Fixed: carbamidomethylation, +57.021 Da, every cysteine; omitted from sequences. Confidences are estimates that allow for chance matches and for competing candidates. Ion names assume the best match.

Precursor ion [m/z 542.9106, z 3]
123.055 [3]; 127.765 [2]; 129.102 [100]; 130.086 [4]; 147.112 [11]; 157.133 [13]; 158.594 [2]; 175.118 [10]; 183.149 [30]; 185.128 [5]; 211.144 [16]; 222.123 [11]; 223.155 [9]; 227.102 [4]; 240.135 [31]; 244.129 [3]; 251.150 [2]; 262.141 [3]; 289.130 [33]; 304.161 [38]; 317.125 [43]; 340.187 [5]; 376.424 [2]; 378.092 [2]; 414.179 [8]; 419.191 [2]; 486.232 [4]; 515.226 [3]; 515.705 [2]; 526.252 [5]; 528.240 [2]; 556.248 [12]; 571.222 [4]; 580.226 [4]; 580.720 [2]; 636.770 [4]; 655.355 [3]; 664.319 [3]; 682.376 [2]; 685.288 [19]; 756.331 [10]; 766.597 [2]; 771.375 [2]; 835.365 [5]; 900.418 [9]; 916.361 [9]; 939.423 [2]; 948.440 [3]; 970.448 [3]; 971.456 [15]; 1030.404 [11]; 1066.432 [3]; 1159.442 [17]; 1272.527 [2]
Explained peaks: 304.161 y2, 240.135 b2-18, 685.288 y5, 1159.442 y9, 556.248 y4, 1030.404 y8, 756.331 y6, 175.118 y1, 916.361 y7, 340.187 int(PLE), 571.222 y9-18^2+, 580.226 y9^2+, 636.770 y10^2+, 1272.527 y10, 515.705 y8^2+, 419.191 y3, 580.720 y9^2+ M+1
Top hit: EKPLENCAEHDER, 99%
Modifications: only the fixed ones
Theoretical neutral mass: 1625.7104 Da
Mass error: -0.3 ppm
Explained intensity: 33%
Bond coverage: 10 of 12
Precursor neutral mass: 1625.710 Da
Order not shown by the fragments: E1-P3

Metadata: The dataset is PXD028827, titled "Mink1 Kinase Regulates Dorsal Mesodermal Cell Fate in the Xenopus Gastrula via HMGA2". Source organism: Xenopus tropicalis. Sample details: material: whole embryo lysate, soluble fraction; genotype: mink1 crispant; treatment: Cas9 with mink1 sgRNA injection; time: stage 12. Measured on LTQ Orbitrap Elite.